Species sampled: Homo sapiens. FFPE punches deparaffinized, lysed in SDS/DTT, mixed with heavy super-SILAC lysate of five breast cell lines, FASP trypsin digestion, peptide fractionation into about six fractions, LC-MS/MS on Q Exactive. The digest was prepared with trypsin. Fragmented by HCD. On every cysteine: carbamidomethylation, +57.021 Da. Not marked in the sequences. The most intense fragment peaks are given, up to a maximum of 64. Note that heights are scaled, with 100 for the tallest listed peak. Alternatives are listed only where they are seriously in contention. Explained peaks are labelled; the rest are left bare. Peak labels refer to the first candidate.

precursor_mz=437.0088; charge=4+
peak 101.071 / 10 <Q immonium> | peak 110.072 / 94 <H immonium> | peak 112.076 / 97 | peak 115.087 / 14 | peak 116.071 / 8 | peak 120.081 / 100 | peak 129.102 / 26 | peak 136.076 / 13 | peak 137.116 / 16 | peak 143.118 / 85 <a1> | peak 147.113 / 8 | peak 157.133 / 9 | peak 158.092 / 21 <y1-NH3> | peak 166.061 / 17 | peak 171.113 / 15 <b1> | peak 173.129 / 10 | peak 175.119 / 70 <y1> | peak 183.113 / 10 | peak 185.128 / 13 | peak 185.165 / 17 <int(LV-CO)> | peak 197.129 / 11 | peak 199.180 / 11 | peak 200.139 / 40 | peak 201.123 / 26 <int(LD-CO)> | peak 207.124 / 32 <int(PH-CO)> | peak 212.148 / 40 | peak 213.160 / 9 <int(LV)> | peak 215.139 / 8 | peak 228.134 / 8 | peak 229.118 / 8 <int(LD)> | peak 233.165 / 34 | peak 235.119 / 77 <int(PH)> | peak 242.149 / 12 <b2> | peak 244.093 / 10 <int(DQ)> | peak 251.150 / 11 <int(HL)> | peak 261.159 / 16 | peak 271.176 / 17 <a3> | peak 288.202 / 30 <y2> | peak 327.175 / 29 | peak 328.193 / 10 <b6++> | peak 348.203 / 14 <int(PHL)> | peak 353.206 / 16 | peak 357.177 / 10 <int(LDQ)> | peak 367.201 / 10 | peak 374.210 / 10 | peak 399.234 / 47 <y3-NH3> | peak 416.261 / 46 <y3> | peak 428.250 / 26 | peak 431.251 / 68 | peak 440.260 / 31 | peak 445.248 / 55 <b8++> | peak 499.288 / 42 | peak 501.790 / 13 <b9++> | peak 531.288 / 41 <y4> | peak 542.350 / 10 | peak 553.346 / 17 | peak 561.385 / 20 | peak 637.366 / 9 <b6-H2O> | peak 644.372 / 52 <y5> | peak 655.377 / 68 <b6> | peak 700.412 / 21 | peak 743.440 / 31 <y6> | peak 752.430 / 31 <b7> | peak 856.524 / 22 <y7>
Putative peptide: (+42.01)-KAGKLDPHLVLDQLR - 99%
Precursor mass error: +3.7 ppm
Share of listed intensity explained: 55%
Cleavages seen: 11 of 14
From protein: Myosin-9 (MYH9, P35579)
Protein positions: 679-693
Observed mass: 1744.006 Da